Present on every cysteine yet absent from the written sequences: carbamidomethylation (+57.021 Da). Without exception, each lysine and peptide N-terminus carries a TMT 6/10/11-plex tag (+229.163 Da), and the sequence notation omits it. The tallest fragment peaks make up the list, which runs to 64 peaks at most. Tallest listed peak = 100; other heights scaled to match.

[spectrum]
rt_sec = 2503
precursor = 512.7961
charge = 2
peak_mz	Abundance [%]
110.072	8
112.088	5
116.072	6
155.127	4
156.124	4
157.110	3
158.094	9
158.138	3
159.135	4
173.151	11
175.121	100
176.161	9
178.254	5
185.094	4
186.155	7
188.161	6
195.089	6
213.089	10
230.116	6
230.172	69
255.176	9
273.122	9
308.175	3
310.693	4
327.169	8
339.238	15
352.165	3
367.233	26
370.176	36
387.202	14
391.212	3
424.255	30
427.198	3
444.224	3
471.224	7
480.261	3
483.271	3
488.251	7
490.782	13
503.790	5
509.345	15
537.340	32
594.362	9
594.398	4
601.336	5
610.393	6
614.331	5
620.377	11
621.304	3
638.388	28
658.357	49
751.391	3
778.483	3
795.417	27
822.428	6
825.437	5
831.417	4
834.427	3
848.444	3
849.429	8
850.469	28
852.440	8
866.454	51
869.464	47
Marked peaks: 110.072 H immonium, 112.088 R-NH3 immonium, 157.110 y1-H2O, 158.094 y1-NH3, 175.121 y1, 185.094 int. PD-CO, 213.089 int. PD, 230.172 intact tag, 273.122 y2-NH3, 310.693 b4-H2O++, 339.238 a1, 367.233 b1, 370.176 y3-NH3, 387.202 y3, 424.255 b2, 471.224 y4-NH3, 488.251 y4, 503.790 prec-H2O++, 509.345 a3, 537.340 b3, 601.336 y5, 610.393 a4, 620.377 b4-H2O, 638.388 b4, 658.357 y6, 850.469 b6
Top hit: HGITPDR (prob. 99%)
Elemental formula: C41[13C]4H74N13[15N]O13
Calculated monoisotopic mass: 1023.5664 Da
Precursor mass error: +10.9 ppm
Explained intensity: 63%
Bond coverage: 5 of 6
Protein: Dihydropteroate synthase DHPS (Dhaf_3883, B8FSB1)
Protein positions: 150-156
Species: Desulfitobacterium hafniense
Residues whose order the peaks leave open: P5-D6

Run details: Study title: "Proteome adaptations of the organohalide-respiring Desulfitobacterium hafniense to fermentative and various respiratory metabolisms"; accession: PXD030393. organism=Desulfitobacterium hafniense DCB-2. Recorded for this sample: strain: DCB-2; material: cells; extract: OFF-Gel peptide fraction; fraction: 09. Enzyme used for proteolysis: trypsin. Instrument used: Orbitrap Fusion Lumos. Fragmentation used: HCD.